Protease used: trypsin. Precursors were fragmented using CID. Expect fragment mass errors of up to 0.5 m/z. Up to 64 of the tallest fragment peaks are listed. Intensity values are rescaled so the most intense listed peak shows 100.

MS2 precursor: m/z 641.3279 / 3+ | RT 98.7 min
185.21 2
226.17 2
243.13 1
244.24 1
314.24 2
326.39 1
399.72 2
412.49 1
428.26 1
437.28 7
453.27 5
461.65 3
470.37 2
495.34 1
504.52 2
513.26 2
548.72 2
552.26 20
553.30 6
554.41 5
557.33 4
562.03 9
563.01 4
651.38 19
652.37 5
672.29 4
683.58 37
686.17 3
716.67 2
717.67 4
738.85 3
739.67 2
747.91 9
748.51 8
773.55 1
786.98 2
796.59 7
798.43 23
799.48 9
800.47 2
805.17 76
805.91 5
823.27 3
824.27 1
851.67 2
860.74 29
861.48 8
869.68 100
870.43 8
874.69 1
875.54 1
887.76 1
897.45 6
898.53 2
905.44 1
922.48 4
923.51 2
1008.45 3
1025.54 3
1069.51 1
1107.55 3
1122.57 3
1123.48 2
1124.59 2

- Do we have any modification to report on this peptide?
  No.

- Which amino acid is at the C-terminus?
  Arginine, R.

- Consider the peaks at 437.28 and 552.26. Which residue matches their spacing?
  gap=114.98; residue=aspartate (D); residue mass=115.03

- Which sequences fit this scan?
  ALENEDKPQVFVDYVR
Estimated probability: 99%

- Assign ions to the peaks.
  185.21 b2, 399.72 y6(2+), 428.26 b4, 437.28 y3, 552.26 y4, 553.30 y4 isotope, 557.33 b5, 562.03 y9(2+), 651.38 y5, 652.37 y5 isotope, 672.29 b6, 683.58 y11(2+), 738.85 y12-18(2+), 747.91 y12(2+), 798.43 y6, 799.48 y6 isotope, 805.17 y13(2+), 860.74 y14-18(2+), 869.68 y14(2+), 1107.55 b10-17, 1122.57 y9, 1123.48 y9 isotope, 1124.59 b10

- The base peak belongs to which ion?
  That's y14(2+) at m/z 869.68, in other words the last 14 residues (ENEDKPQVFVDYVR), charge 2+.

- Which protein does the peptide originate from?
  VWFA domain-containing protein (B9G79_15300, A0A1Z3NBI4, Bdellovibrio bacteriovorus), residues 232 to 247.

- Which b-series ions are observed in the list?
  b2, b4, b5, b6 and b10.